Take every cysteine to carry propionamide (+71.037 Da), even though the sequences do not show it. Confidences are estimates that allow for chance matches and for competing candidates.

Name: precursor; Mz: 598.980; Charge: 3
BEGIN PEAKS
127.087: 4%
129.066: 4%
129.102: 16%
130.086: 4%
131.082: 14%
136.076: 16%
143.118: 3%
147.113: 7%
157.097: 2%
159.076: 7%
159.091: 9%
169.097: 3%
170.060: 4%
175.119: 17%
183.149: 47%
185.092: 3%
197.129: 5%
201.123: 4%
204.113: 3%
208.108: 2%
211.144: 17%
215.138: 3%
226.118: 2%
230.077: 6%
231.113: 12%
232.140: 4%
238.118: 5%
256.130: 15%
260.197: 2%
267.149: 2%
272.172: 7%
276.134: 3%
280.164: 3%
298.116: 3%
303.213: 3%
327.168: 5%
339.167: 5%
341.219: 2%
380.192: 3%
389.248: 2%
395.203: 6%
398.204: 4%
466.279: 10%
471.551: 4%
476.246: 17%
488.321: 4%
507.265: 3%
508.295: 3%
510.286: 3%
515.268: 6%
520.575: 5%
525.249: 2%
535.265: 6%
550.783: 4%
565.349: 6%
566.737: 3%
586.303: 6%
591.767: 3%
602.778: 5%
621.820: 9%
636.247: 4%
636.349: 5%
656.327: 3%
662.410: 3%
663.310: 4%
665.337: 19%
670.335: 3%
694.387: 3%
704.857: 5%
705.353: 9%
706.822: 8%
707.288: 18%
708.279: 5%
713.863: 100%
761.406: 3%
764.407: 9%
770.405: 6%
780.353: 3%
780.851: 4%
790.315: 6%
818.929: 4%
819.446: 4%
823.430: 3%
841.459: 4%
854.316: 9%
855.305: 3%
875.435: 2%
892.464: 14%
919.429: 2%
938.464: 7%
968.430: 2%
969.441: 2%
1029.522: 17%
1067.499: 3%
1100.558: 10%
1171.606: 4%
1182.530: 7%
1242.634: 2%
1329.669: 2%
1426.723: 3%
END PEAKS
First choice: SAPLPSAAAHQQQLYGR
Estimated probability: 0.99
Next best: none
Modifications: none; Elemental formula: C78H123N25O24; Monoisotopic mass: 1793.9173 Da; Matched intensity: 59%; Taxon: Homo sapiens; Observed mass: 1793.918 Da; Stretches of unproven order: S1-A2, Q13-L14
Fragment ions: 175.119 [y1], 232.140 [y2], 395.203 [y3], 636.349 [y5], 764.407 [y6], 892.464 [y7], 1029.522 [y8], 515.268 [y8++], 1100.558 [y9], 550.783 [y9++], 1171.606 [y10], 586.303 [y10++], 1242.634 [y11], 621.820 [y11++], 1329.669 [y12], 665.337 [y12++], 1426.723 [y13], 713.863 [y13++], 770.405 [y14++], 818.929 [y15++], 159.076 [b2], 256.130 [b3], 875.435 [y7-NH3], 656.327 [y12-H2O++], 704.857 [y13-H2O++], 705.353 [y13-NH3++], 761.406 [y14-H2O++], 238.118 [b3-H2O], 507.265 [b11-H2O++], 131.082 [a2], 157.097 [int. PS-CO], 169.097 [int. AP], 183.149 [int. PL-CO], 185.092 [int. PS], 211.144 [int. PL], 327.168 [int. PSAA], 398.204 [int. PSAAA], 535.265 [int. PSAAAH], 136.076 [imm(Y)]

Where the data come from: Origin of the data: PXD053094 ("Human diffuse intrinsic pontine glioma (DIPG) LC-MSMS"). Sample organism: Homo sapiens. Conditions of this sample: material: anti-Flag immunoprecipitate from whole-cell lysate; extract: Flag affinity pull-down, SDS-PAGE gel bands. The proteins underwent trypsin digestion. Fragmentation: HCD; instrument: Q Exactive HF.